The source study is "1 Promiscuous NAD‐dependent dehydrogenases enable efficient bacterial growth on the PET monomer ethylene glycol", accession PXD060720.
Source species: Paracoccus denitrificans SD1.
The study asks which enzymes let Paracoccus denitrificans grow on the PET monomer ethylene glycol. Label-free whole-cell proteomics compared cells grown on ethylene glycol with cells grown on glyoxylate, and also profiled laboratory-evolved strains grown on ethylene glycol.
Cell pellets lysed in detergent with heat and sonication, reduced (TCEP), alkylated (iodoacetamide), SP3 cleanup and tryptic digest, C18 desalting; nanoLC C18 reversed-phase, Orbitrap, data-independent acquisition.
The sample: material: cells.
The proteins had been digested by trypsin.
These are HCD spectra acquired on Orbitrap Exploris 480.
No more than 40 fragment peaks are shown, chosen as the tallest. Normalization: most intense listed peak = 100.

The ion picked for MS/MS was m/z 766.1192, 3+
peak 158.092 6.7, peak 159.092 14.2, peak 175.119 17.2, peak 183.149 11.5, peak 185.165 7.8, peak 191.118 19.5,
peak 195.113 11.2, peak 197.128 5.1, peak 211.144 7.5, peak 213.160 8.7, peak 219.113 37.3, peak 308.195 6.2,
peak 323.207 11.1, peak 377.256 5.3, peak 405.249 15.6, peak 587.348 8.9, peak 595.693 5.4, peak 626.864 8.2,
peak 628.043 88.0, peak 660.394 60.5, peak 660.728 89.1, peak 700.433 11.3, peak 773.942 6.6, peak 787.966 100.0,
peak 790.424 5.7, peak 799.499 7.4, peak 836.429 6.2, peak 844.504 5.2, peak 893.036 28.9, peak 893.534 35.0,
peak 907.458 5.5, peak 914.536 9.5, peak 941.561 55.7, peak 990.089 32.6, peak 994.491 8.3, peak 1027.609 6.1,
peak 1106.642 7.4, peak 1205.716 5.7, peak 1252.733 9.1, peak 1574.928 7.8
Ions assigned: 175.12: y1 +R | 587.35: y5 | 700.43: y6 +L | 799.50: y7 +V | 914.54: y8 +D | 1027.61: y9 +I | 1252.73: y11 +PQ | 626.86: y11^2+ | 1574.93: y14 +PPK | 787.97: y14^2+ | 844.50: y15^2+ +L | 893.04: y16^2+ +P | 941.56: y17^2+ +P | 990.09: y18^2+ +P | 660.39: y18^3+ | 219.11: b2 +AF | 158.09: y1-NH3 | 191.12: a2 | 183.15: internal PL-CO | 185.17: internal VL-CO | 195.11: internal PP | 197.13: internal VP | 211.14: internal PL | 213.16: internal VL | 308.20: internal PPL | 323.21: internal PPK | 405.25: internal PPPL | 660.73: y18^3+ M+1 | 893.53: y16^2+ M+1
Top candidate: AFVPPPLPPKPQIDVLALLDR
Assignment confidence: 0.99
PTMs: none; Intensity explained: 80%; Bond coverage: 13 of 20; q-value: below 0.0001; Precursor neutral mass: 2295.336 Da; Stretches of unproven order: A1-F2, P8-K10, P11-Q12, A17-D20